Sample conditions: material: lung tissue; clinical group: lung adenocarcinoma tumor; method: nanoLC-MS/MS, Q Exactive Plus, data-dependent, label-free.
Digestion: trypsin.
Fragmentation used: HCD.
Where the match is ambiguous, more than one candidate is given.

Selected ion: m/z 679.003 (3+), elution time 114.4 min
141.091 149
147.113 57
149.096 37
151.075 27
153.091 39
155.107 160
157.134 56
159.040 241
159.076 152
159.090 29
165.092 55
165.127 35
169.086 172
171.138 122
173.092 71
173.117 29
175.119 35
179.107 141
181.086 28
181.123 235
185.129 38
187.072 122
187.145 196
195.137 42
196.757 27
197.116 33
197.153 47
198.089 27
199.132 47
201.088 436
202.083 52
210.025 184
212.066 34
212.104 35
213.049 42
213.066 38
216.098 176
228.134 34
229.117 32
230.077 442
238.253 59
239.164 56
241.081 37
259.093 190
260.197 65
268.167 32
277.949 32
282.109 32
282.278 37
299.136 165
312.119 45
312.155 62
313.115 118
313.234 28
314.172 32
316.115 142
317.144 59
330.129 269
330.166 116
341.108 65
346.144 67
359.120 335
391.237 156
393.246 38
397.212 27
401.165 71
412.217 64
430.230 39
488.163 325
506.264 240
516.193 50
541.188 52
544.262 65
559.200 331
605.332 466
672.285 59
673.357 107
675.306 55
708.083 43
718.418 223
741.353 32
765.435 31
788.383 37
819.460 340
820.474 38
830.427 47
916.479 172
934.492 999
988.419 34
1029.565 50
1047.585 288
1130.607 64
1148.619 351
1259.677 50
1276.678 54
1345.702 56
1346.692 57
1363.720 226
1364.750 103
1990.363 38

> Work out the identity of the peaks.
147.113 = y1+ +K, 260.197 = y2+ +I, 391.237 = y3+ +M, 506.264 = y4+ +D, 605.332 = y5+ +V, 718.418 = y6+ +I, 819.460 = y7+ +T, 934.492 = y8+ +D, 1047.585 = y9+ +I, 1148.619 = y10+ +T, 1276.678 = y11+ +Q, 1363.720 = y12+ +S, 159.040 = b1+ +[Carbamyl]-D, 230.077 = b2+ +A, 359.120 = b3+ +E, 488.163 = b4+ +E, 559.200 = b5+ +A, 672.285 = b6+ +I, 988.419 = b9+ +SQT, 916.479 = y8-H2O+, 1029.565 = y9-H2O+, 1130.607 = y10-H2O+, 1345.702 = y12-H2O+, 1346.692 = y12-NH3+, 673.357 = y12-H2O++, 830.427 = y15-NH3++, 212.066 = b2-H2O+, 341.108 = b3-H2O+, 541.188 = b5-H2O+, 202.083 = a2+, 157.134 = internal AI-CO, 173.092 = internal AE-CO, 185.129 = internal AI, 198.089 = internal SQ-H2O, 201.088 = internal AE, 216.098 = internal SQ, 229.117 = internal ID, 241.081 = internal EE-H2O, 259.093 = internal EE, 299.136 = internal SQT-H2O, 312.119 = internal AEE-H2O, 312.155 = internal TID-H2O, 314.172 = internal EAI, 317.144 = internal SQT, 330.129 = internal AEE, 330.166 = internal TID, 346.144 = internal VDM, 401.165 = internal AEEA, 430.230 = internal ISQT

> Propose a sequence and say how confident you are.
[Carbamyl]-DAEEAISQTIDTIVDMIK
Reliability: firm
Other contenders: n/a

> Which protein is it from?
Collagen alpha-1(VI) chain (COL6A1, P12109), residues 223 to 240.